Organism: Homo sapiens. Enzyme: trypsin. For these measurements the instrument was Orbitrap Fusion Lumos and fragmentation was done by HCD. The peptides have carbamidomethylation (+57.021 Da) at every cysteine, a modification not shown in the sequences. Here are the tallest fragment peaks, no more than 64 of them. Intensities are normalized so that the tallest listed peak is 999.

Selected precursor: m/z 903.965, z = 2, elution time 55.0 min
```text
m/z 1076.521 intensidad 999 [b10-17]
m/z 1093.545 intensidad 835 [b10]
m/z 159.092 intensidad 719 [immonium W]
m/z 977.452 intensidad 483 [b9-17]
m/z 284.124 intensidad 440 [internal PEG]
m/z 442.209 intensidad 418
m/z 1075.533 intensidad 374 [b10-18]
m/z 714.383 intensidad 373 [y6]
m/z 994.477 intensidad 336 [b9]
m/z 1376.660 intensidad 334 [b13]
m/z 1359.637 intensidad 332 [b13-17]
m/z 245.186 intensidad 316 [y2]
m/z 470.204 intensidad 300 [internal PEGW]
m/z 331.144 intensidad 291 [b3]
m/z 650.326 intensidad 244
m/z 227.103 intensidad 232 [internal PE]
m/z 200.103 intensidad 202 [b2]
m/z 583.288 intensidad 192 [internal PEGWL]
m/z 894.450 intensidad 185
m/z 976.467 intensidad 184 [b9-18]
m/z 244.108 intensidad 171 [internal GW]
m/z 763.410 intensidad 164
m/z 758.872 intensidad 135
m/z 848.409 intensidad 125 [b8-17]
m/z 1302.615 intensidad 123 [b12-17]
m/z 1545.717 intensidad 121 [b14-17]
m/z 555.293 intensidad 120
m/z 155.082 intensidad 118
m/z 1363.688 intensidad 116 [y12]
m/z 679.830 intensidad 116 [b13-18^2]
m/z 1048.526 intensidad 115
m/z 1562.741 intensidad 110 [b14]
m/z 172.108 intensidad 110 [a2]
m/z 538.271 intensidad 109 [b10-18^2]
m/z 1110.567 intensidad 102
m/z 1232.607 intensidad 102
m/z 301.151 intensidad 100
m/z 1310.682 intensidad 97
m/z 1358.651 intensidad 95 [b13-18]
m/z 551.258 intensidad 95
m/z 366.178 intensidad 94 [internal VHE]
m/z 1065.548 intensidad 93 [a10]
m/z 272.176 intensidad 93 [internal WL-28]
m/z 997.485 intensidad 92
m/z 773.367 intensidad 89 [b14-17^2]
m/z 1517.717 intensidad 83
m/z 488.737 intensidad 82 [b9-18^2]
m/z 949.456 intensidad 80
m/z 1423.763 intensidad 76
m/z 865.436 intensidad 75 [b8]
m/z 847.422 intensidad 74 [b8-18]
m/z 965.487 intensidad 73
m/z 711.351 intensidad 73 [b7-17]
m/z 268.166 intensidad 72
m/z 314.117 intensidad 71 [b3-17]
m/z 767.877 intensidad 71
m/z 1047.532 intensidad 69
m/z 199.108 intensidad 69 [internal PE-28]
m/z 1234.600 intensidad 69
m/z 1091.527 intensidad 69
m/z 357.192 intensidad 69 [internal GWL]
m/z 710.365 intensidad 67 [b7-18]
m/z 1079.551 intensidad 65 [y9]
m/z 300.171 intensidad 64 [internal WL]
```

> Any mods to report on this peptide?
No, none.

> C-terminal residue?
Leucine or isoleucine, symbol L/I.

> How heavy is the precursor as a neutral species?
In daltons, 1805.915, from (m/z − 1.00728) × 2.

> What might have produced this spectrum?
1. QAMLGQVHEVPEGWLI	99%

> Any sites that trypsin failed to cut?
None.

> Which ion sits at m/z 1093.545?
The peak at m/z 1093.545 belongs to b10, i.e. the first 10 residues (QAMLGQVHEV), charge 1+.

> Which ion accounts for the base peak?
Assignment for m/z 1076.521: b10-17, i.e. the first 10 residues (QAMLGQVHEV), charge 1+ after loss of ammonia.